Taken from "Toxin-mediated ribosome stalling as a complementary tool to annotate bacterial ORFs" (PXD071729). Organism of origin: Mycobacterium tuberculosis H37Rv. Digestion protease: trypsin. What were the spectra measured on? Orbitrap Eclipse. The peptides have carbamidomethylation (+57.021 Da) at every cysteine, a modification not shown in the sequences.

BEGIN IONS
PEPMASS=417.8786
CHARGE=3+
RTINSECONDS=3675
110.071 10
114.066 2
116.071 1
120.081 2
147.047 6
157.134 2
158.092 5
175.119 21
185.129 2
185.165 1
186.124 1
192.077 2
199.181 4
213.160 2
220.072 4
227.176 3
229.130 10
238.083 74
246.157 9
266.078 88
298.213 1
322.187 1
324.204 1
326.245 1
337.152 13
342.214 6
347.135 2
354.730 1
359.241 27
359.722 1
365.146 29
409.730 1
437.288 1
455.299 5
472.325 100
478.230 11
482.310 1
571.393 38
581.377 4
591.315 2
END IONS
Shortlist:
- VGSM(+15.99)FGPYHLK | 60%
Precursor neutral mass: 1250.614 Da
Marked peaks:
ion	m/z
Imm-H	110.071
Imm-F	120.081